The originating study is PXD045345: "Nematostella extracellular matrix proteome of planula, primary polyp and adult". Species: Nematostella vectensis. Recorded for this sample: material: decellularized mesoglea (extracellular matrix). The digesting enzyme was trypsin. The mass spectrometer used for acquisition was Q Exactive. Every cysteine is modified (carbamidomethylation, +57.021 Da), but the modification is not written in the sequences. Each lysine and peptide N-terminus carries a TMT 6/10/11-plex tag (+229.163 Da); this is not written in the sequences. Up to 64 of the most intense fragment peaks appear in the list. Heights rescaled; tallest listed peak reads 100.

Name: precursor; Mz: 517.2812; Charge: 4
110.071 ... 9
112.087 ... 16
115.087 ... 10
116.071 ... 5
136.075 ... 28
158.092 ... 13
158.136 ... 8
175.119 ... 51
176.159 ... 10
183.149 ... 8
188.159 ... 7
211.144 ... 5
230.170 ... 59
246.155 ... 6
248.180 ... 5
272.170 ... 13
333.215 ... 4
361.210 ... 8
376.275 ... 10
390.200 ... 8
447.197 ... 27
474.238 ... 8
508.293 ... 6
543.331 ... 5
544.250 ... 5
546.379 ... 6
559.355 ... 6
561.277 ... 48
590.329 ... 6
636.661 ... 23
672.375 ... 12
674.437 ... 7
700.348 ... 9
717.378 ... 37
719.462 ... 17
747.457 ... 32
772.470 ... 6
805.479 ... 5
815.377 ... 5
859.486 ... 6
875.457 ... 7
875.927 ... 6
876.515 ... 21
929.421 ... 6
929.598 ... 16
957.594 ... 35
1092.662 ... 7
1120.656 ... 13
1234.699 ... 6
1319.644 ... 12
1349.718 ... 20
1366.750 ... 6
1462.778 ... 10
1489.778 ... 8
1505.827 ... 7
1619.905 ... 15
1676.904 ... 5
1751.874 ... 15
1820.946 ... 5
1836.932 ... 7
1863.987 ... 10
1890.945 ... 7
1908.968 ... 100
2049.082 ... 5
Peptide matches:
#1 CKPLYNDRPW(diox)AR: 0.90
PTMs: dioxidation on W10; Elemental formula: C86[13C]8H146N24[15N]2O24S; Precursor error: +1.2 ppm; Share of listed intensity explained: 56%; Bond coverage: 9 of 11; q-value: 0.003
Matched peaks: [(230.170, "tag ion"), (175.119, "y1"), (561.277, "y4"), (717.378, "y5"), (957.594, "b4"), (747.457, "b2"), (136.075, "imm. Y"), (447.197, "y3-NH3"), (1349.718, "b7"), (719.462, "a2"), (929.598, "a4"), (112.087, "imm. R-NH3"), (158.092, "y1-NH3"), (1120.656, "b5"), (1319.644, "y10"), (700.348, "y5-NH3"), (183.149, "internal-PL-CO"), (390.200, "b1"), (1092.662, "a5"), (1505.827, "b8"), (929.421, "y7-NH3"), (246.155, "y2"), (1234.699, "b6"), (815.377, "y6-NH3"), (1820.946, "b10"), (544.250, "y4-NH3"), (211.144, "internal-PL"), (1676.904, "y11")]